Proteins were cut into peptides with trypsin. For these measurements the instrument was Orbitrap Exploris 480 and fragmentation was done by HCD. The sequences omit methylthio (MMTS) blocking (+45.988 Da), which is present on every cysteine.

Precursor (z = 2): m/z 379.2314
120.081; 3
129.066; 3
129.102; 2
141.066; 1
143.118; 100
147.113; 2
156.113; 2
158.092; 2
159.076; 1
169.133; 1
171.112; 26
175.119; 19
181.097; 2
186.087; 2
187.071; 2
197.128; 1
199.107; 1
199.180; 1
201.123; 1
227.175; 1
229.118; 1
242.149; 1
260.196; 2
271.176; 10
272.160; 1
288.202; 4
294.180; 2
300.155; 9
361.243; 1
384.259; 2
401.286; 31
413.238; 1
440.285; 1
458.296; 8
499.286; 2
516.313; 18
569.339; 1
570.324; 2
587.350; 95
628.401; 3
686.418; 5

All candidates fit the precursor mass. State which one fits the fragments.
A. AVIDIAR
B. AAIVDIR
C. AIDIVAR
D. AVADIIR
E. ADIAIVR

D, AVADIIR.

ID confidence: 90%
Runners-up: AVADLLR, probability 10%
Peaks accounted for, taking the likeliest candidate: 143.118: a2, 158.092: y1-NH3, 159.076: int(AD-CO), 171.112: b2, 175.119: y1, 187.071: int(AD), 199.180: int(II-CO), 201.123: int(DI-CO), 227.175: int(II), 229.118: int(DI), 242.149: b3, 271.176: y2-NH3, 288.202: y2, 294.180: y5²⁺, 300.155: int(ADI), 384.259: y3-NH3, 401.286: y3, 413.238: int(ADII), 499.286: y4-NH3, 516.313: y4, 569.339: y5-H2O, 570.324: y5-NH3, 587.350: y5, 686.418: y6